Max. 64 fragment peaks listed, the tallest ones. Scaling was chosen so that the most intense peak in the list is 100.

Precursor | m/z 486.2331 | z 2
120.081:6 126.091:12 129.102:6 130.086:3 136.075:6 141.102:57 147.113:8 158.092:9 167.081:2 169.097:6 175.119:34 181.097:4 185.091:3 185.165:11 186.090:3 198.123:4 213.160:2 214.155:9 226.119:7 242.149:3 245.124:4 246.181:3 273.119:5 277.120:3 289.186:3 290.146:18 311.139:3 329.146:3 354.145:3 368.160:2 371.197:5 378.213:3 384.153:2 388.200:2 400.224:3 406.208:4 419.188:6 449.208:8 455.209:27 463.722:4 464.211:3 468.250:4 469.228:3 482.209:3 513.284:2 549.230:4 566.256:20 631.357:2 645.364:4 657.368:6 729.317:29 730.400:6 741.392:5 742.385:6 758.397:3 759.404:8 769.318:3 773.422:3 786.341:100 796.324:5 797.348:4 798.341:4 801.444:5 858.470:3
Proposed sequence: K[+57.0215]GYFEDR
How sure: 55%
Not ruled out: [+57.0215]-KGYFEDR, 30%
Neutral mass: 970.452 Da
Interpreted peaks under the best match: 120.081 is imm. F | 136.075 is imm. Y | 158.092 is y1-NH3 | 175.119 is y1 | 226.119 is b2-NH3 | 273.119 is y2-NH3 | 277.120 is internal FE | 290.146 is y2 | 311.139 is internal YF | 368.160 is internal GYF | 378.213 is a3 | 388.200 is b3-H2O | 406.208 is b3 | 419.188 is y3 | 549.230 is y4-NH3 | 566.256 is y4 | 729.317 is y5 | 769.318 is y6-NH3 | 786.341 is y6 | 797.348 is b6

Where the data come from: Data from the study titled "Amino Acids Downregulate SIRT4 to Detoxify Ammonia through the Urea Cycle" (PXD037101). Organism of origin: Mus musculus. The study asks how amino acids regulate ammonia removal and shows that SIRT4 removes lysine carbamylation from ornithine transcarbamylase (OTC K307) to inactivate it. These two runs are carbamyl-lysine-enriched peptide analyses of mouse liver, used to screen for carbamylated proteins. Experimental condition: material: liver; extract: carbamyl-lysine peptide immunoenrichment. The peptides come from proteins digested with trypsin. Note that the data were acquired on Orbitrap Fusion Lumos with HCD fragmentation.